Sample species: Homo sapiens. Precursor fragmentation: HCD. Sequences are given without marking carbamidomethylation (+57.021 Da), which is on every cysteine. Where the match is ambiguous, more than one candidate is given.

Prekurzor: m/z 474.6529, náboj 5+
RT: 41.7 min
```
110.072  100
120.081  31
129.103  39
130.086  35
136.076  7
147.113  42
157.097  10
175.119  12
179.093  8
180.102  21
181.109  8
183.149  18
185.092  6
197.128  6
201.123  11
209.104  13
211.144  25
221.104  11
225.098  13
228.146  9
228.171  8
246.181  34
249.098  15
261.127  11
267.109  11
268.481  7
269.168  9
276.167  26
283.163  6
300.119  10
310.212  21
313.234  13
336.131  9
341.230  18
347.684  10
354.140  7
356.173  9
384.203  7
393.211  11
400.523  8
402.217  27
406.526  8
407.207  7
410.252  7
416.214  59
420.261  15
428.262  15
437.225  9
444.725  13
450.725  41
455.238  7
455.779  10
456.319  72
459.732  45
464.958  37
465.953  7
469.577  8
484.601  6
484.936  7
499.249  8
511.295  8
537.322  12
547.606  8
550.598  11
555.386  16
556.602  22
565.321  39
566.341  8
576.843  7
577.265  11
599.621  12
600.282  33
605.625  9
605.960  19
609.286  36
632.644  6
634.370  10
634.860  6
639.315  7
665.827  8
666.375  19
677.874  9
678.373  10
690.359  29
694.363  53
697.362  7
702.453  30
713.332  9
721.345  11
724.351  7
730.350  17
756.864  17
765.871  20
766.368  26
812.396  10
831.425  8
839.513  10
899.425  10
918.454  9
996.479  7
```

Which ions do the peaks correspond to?
y1 +K 147.113, y2 +V 246.181, y4 +PL 456.319, y5 +V 555.386, y6 +F 702.453, y7 +H 839.513, y7++ 420.261, y8++ +A 455.779, y10++ +LE 576.843, y12++ +SD 677.874, y13+++ +P 484.601, b2 +RA 228.146, b3 +I 341.230, b4 +S 428.262, b5 +H 565.321, b5++ 283.163, b6 +E 694.363, b6++ 347.684, b7 +H 831.425, b7++ 416.214, b8 +S 918.454, b8++ 459.732, b11++ +PSD 609.286, b11+++ 406.526, b12++ +L 665.827, b13++ +E 730.350, b14++ +A 765.871, b15+++ +H 556.602, b16+++ +F 605.625, y1-H2O 129.103, y1-NH3 130.086, y2-H2O 228.171, y9-H2O++ 511.295, b4-H2O 410.252, b7-H2O++ 407.207, b8-H2O++ 450.725, b9-H2O++ 499.249, b11-H2O++ 600.282, b13-H2O++ 721.345, b14-H2O++ 756.864, b16-NH3++ 899.425, a3 313.234, a5 537.322, SP-CO internal 157.097, AH-CO internal 181.109, PL-CO internal 183.149, SP internal 185.092, VP internal 197.128, IS internal 201.123, AH internal 209.104, PL internal 211.144, SH internal 225.098, HE-H2O internal 249.098, HE internal 267.109, PSD internal 300.119, VPL internal 310.212, SHE-H2O internal 336.131, SHE internal 354.140, AHF internal 356.173, HFV internal 384.203, AHFV internal 455.238, immonium H 110.072, immonium F 120.081, y13+++ 13C 484.936, b16+++ 13C 605.960, y12++ 13C 678.373, b14++ 13C 766.368

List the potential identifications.
RAISHEHSPSDLEAHFVPLVK, probability 99%

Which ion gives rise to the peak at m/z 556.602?
At m/z 556.602 the ion is b15+++, which denotes the first 15 residues (RAISHEHSPSDLEAH), charge 3+.

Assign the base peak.
m/z 110.072, ion immonium H, the immonium ion of histidine.